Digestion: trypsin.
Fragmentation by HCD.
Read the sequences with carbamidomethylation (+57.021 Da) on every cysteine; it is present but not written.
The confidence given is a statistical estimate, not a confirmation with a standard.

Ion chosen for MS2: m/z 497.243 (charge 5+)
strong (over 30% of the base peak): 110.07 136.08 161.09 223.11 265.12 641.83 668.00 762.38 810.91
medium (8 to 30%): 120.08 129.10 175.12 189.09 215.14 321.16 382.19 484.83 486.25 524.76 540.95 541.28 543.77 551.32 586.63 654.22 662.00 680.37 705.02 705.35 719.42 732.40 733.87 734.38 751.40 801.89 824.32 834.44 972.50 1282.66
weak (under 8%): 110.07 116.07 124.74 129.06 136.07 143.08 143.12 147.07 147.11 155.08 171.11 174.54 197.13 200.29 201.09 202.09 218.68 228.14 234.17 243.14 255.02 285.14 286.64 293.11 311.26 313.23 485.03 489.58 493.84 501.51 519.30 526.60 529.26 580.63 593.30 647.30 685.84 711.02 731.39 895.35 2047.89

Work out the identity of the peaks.
175.12 is y1, 519.30 is y4, 719.42 is y6, 834.44 is y7, 486.25 is y8^2+, 543.77 is y9^2+, 593.30 is y10^2+, 1282.66 is y11, 641.83 is y11^2+, 733.87 is y13^2+, 489.58 is y13^3+, 762.38 is y14^2+, 810.91 is y15^2+, 540.95 is y15^3+, 586.63 is y16^3+, 668.00 is y18^3+, 711.02 is y19^3+, 189.09 is b2, 801.89 is y15-H2O^2+, 161.09 is a2, 493.84 is prec-NH3^5+, 155.08 is internal PG, 197.13 is internal PV, 215.14 is internal LE-CO, 243.14 is internal LE, 265.12 is internal YE-CO, 285.14 is internal FH, 293.11 is internal YE, 382.19 is internal PFH, 110.07 is imm(H), 120.08 is imm(F), 136.08 is imm(Y), 541.28 is y15^3+ M+1

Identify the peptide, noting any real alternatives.
TSYEPFHPGPSPVDHDSLESKR
Probability: 99%

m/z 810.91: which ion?
The identity of the m/z 810.91 peak is y15^2+: the last 15 residues (PGPSPVDHDSLESKR), charge 2+.

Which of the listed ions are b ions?
b2.

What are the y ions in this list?
y1, y4, y6, y7, y8, y9, y10, y11, y13, y14, y15, y16, y18 and y19.

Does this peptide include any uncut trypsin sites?
After K21; 1 in total.